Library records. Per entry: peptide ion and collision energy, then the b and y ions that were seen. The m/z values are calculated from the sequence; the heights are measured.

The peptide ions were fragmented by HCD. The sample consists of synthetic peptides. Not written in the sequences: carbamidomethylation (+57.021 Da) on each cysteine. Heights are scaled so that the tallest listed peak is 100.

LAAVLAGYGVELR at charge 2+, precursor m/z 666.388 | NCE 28
175.119 | 8 "y_1"
185.128 | 26 "b_2"
256.166 | 52 "b_3"
355.234 | 30 "b_4"
468.318 | 6 "b_5"
539.355 | 5 "b_6"
573.336 | 28 "y_5"
736.399 | 9 "y_6"
793.420 | 100 "y_7"
864.457 | 91 "y_8"
977.541 | 95 "y_9"
1076.610 | 17 "y_10"
1147.647 | 11 "y_11"

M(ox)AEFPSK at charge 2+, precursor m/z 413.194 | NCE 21
147.113 | 21 "y_1"
219.080 | 66 "b_2"
234.145 | 21 "y_2"
304.158 | 3 "y_5++"
331.198 | 90 "y_3"
348.122 | 32 "b_3"
478.266 | 71 "y_4"
495.191 | 16 "b_4"
607.309 | 100 "y_5"
678.346 | 57 "y_6"

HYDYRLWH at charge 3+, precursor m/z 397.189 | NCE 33
156.077 | 100 "y_1"
301.130 | 22 "b_2"
342.156 | 8 "y_2"
368.164 | 16 "b_5++"
387.706 | 46 "y_5++"
416.156 | 23 "b_3"
445.219 | 2 "y_6++"
455.240 | 3 "y_3"
526.751 | 7 "y_7++"
579.220 | 3 "b_4"
611.341 | 6 "y_4"
735.321 | 3 "b_5"
774.405 | 5 "y_5"
889.432 | 7 "y_6"

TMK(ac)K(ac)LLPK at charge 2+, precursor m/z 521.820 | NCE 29
147.113 | 40 "y_1"
233.095 | 14 "b_2"
244.166 | 100 "y_2"
357.250 | 28 "y_3"
405.776 | 25 "y_6++"
471.296 | 35 "y_7++"
640.439 | 42 "y_5"
686.391 | 16 "b_5"
799.475 | 12 "b_6"
810.545 | 84 "y_6"

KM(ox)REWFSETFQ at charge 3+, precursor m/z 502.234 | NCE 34
147.076 | 100 "y_1"
294.145 | 8 "y_2"
447.718 | 4 "b_6++"
491.234 | 5 "b_7++"
555.755 | 11 "b_8++"
561.281 | 2 "b_4"
606.279 | 13 "b_9++"
679.814 | 2 "b_10++"
747.361 | 1 "b_5"
894.429 | 2 "b_6"
1110.504 | 1 "b_8"

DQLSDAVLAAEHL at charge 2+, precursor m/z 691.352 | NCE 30
244.093 | 100 "b_2"
269.161 | 22 "y_2"
357.177 | 14 "b_3"
398.203 | 7 "y_3"
444.209 | 5 "b_4"
469.241 | 17 "y_4"
540.278 | 20 "y_5"
630.273 | 4 "b_6"
653.362 | 24 "y_6"
729.341 | 3 "b_7"
752.430 | 10 "y_7"
823.467 | 12 "y_8"
938.494 | 16 "y_9"
1025.526 | 40 "y_10"
1138.610 | 24 "y_11"

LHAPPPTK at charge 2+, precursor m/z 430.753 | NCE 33
147.113 | 30 "y_1"
248.160 | 10 "y_2"
251.150 | 100 "b_2"
322.187 | 34 "b_3"
345.213 | 20 "y_3"
374.211 | 34 "y_7++"
419.240 | 6 "b_4"
442.266 | 78 "y_4"
516.293 | 6 "b_5"
539.319 | 82 "y_5"
610.356 | 50 "y_6"
714.393 | 3 "b_7"
747.415 | 3 "y_7"

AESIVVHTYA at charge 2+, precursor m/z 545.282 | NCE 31
201.087 | 100 "b_2"
253.118 | 11 "y_2"
288.119 | 37 "b_3"
491.225 | 52 "y_4"
590.293 | 21 "y_5"
689.362 | 33 "y_6"
802.446 | 22 "y_7"
889.478 | 43 "y_8"

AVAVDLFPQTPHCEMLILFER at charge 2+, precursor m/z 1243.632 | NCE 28
175.119 | 11 "y_1"
242.150 | 8 "b_3"
304.162 | 3 "y_2"
341.218 | 3 "b_4"
451.230 | 10 "y_3"
456.245 | 12 "b_5"
564.314 | 18 "y_4"
569.329 | 21 "b_6"
677.398 | 4 "y_5"
716.398 | 30 "b_7"
722.857 | 3 "y_11++"
885.937 | 100 "y_14++"
921.523 | 3 "y_7"
959.471 | 35 "y_15++"
1016.013 | 18 "y_16++"
1042.557 | 4 "b_10"
1073.527 | 3 "y_17++"
1158.579 | 9 "y_19++"
1210.596 | 4 "y_9"
1444.708 | 30 "y_11"
1545.755 | 5 "y_12"
1770.867 | 23 "y_14"

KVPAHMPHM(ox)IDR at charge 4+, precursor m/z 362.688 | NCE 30
175.119 | 100 "y_1"
228.171 | 8 "b_2"
267.163 | 11 "b_5++"
275.636 | 5 "y_4++"
290.146 | 58 "y_2"
325.223 | 5 "b_3"
344.166 | 64 "y_5++"
351.497 | 12 "y_8+++"
375.176 | 6 "y_9+++"
386.869 | 27 "b_10+++"
392.692 | 50 "y_6++"
396.261 | 9 "b_4"
403.230 | 94 "y_3"
407.527 | 44 "y_10+++"
449.739 | 6 "b_8++"
526.742 | 23 "y_8++"
533.319 | 11 "b_5"
550.265 | 38 "y_4"
562.260 | 14 "y_9++"
579.799 | 6 "b_10++"
610.787 | 6 "y_10++"
687.324 | 15 "y_5"
784.377 | 48 "y_6"
915.418 | 8 "y_7"